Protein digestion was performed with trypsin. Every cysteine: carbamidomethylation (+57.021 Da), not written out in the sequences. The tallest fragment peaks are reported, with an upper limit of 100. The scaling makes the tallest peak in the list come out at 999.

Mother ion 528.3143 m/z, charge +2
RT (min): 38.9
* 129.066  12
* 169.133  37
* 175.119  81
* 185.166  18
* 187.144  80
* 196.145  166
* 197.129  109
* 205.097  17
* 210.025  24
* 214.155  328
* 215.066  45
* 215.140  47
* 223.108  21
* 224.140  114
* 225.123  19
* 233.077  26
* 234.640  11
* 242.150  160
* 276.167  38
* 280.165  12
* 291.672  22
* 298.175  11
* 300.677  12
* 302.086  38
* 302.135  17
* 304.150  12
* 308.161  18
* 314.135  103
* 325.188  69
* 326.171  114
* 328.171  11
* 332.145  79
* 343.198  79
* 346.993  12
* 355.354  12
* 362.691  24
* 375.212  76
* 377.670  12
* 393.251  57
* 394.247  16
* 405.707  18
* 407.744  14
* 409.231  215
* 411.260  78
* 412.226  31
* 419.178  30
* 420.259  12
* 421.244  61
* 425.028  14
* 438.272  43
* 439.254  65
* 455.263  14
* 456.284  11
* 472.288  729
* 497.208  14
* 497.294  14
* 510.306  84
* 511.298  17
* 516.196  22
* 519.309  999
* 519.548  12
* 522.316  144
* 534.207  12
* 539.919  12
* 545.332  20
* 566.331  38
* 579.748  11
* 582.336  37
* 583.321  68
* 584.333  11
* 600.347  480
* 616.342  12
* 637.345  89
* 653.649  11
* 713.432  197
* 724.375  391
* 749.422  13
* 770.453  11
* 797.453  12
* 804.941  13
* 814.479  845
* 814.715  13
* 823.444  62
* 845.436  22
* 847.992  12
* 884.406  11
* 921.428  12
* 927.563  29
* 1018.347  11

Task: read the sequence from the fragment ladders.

The 2+ precursor ion, m/z 528.3143, has neutral mass 1054.614 Da.

y ladder, read from the C-terminal end, beginning with water plus a proton (19.018):
y1 175.119: +156.101 = R
y2 276.167: +101.048 = T
y4 472.288: +196.121 = a mass that would fit P + V
y5 600.347: +128.059 = Q
y6 713.432: +113.085 = L/I
y7 814.479: +101.047 = T
y8 927.563: +113.084 = L/I
Last y -> MH+ (whole peptide): 128.06 = Q

With a proton (1.007) as the starting point, the b ladder from the N-terminus reads:
b2 242.150: +241.143 = a mass that would fit L/I + Q
b3 343.198: +101.048 = T
b4 456.284: +113.086 = L/I

These steps get as far as QLTLQ[196.121]TR, leaving the gaps open. Read L as L or I.

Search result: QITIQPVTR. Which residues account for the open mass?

196.121 = PV (calculated 196.121)
Calculated mass 1054.613 Da; observed 1054.614 Da.

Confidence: high, 99%
Fragment annotation: 175.119 [y1]; 276.167 [y2]; 472.288 [y4]; 600.347 [y5]; 300.677 [y5 2+]; 713.432 [y6]; 814.479 [y7]; 407.744 [y7 2+]; 927.563 [y8]; 242.150 [b2]; 343.198 [b3]; 456.284 [b4]; 455.263 [y4-NH3]; 582.336 [y5-H2O]; 583.321 [y5-NH3]; 291.672 [y5-H2O 2+]; 797.453 [y7-NH3]; 224.140 [b2-H2O]; 225.123 [b2-NH3]; 325.188 [b3-H2O]; 326.171 [b3-NH3]; 438.272 [b4-H2O]; 439.254 [b4-NH3]; 566.331 [b5-H2O]; 214.155 [a2]; 519.309 [p-H2O 2+]; 169.133 [int(PV-CO)]; 187.144 [int(IT-CO)]; 197.129 [int(PV)]; 215.140 [int(IT)]; 280.165 [int(PVT-H2O)]; 298.175 [int(PVT)]